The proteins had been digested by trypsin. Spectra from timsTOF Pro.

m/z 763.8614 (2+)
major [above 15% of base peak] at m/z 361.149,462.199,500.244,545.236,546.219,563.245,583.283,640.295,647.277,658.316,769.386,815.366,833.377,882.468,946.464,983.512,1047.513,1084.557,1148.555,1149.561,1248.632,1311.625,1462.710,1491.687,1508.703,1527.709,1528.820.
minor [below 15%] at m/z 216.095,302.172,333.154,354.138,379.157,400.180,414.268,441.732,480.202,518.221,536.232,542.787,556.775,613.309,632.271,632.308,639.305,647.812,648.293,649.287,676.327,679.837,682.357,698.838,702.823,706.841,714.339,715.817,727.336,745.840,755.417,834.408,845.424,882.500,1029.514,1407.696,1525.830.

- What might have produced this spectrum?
  NTYTTLSVM(+15.99)HSEK
Conf.: 0.99

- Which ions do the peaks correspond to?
  b2: 216.095
internal TLS: 302.172
internal HSE: 354.138
b3-H2O: 361.149
b3: 379.157
b4-H2O: 462.199
b4: 480.202
y4: 500.244
b5-H2O: 563.245
y5-CH4SO: 583.283
y5: 647.277
y11-NH3^2+: 647.812
b6-H2O: 676.327
y12^2+: 706.841
y7-H2O: 815.366
y7: 833.377
y8-CH4SO: 882.468
y8: 946.464
y9-CH4SO: 983.512
y9-H2O: 1029.514
y9: 1047.513
y10-CH4SO: 1084.557
y10: 1148.555
y10 isotope: 1149.561
y11: 1311.625

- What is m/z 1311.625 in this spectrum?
  Ion: y11. m/z: 1311.625. Corresponds to the last 11 residues (YTTLSVMHSEK), charge 1+.

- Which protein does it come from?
  Hemoglobin subunit beta-4 (HBB4, C1BF45, Oncorhynchus mykiss), residues 84 to 96.